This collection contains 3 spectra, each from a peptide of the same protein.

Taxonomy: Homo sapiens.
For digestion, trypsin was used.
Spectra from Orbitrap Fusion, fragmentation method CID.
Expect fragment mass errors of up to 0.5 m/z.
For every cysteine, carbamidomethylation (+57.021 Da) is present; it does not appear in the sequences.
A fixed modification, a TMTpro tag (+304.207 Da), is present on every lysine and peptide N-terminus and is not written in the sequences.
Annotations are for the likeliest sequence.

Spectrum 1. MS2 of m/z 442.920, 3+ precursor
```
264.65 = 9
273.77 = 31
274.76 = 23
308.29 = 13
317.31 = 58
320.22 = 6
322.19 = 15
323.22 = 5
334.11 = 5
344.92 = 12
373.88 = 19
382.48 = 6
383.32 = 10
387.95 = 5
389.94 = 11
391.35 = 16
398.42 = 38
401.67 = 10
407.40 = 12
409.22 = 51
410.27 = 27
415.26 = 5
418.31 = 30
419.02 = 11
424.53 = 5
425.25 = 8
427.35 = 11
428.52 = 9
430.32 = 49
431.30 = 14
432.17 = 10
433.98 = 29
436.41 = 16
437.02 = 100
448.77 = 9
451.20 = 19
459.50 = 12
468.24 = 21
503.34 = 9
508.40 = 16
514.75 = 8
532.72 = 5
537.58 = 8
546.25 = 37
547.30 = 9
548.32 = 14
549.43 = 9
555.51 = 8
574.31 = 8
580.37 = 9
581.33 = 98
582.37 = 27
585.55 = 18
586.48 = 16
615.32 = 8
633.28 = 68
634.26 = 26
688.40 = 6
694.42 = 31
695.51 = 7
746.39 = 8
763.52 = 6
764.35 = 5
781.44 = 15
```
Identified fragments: y2 +FR = 322.19; y3 +S = 409.22; y4 +H = 546.25; y4(2+) = 273.77; y5 +S = 633.28; y5(2+) = 317.31; y6 +I = 746.39; y6(2+) = 373.88; y7(2+) +L = 430.32; b1 +Y = 468.24; b2 +L = 581.33; b3 +I = 694.42; b4 +S = 781.44; b4(2+) = 391.35; b6(2+) +HS = 503.34; y5-H2O = 615.32; b4-H2O = 763.52; p-H2O(3+) = 437.02; y4+i = 547.30; b2+i = 582.37; y5+i = 634.26; b3+i = 695.51
Sequences that fit:
1) YLISHSFR 99%

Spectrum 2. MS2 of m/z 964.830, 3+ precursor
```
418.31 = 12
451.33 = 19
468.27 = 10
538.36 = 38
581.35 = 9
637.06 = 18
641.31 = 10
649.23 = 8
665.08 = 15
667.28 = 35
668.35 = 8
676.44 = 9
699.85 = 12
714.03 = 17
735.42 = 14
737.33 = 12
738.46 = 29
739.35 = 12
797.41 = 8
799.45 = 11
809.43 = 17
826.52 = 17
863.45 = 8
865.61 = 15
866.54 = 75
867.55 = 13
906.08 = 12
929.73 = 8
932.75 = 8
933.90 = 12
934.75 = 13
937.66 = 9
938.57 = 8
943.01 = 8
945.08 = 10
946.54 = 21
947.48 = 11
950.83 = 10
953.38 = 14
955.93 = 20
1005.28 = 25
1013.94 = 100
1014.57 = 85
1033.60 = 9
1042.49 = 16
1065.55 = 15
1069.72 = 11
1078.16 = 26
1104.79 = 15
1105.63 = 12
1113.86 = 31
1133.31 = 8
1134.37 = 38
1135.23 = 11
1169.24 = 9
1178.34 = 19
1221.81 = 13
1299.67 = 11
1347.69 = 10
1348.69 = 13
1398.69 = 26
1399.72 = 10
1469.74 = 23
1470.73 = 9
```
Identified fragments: y1 +K = 451.33; y2 +S = 538.36; y3 +E = 667.28; y4 +A = 738.46; y5 +A = 809.43; y6 +G = 866.54; y13(2+) = 797.41; b1 +I = 418.31; b3 +EE = 676.44; b9 = 1299.67; b10 +V = 1398.69; b11 +A = 1469.74; b16(2+) = 1013.94; b17(2+) +G = 1042.49; b18(2+) +A = 1078.16; b19(2+) +A = 1113.86; b20(2+) +E = 1178.34; b21(2+) +S = 1221.81; b17-H2O(2+) = 1033.60; b19-H2O(2+) = 1104.79; b20-H2O(2+) = 1169.24; b11(2+) or a4 = 735.42; b7 or y18(2+) = 1065.55; y3+i = 668.35; y4+i = 739.35; y6+i = 867.55; b10+i = 1399.72; b11+i = 1470.73
Sequences that fit:
1) IEESSSQSFVASENQVGAAESK 99%

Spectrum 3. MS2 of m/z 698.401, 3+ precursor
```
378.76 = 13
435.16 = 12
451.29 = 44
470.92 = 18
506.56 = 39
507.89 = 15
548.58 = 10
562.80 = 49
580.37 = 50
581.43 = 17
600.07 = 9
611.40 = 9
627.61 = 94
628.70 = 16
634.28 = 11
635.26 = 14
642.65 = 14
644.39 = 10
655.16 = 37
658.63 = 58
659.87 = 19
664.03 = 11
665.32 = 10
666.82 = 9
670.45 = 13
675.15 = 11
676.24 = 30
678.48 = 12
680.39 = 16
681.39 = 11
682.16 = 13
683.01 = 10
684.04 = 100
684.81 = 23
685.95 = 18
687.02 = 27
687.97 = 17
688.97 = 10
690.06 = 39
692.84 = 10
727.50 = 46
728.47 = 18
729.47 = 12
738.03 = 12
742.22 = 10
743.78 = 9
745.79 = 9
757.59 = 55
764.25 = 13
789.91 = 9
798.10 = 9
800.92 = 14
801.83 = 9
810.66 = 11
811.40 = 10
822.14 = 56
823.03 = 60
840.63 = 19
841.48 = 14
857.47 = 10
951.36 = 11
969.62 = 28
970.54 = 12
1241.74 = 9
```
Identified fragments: y1 +K = 451.29; y2 +E = 580.37; y3 +F = 727.50; y4 +I = 840.63; y5 +E = 969.62; y10(2+) = 738.03; b4(2+) = 378.76; b6(2+) +LA = 470.92; b7(2+) +A = 506.56; b8(2+) +I = 562.80; b9(2+) +E = 627.61; b10(2+) +I = 684.04; b11(2+) +F = 757.59; b12(2+) +E = 822.14; y2+i = 581.43; y3+i = 728.47; y5+i = 970.54
Sequences that fit:
1) EANHLAAIEIFEK 99%

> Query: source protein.
NEDD4-binding protein 2 (N4BP2, Q86UW6).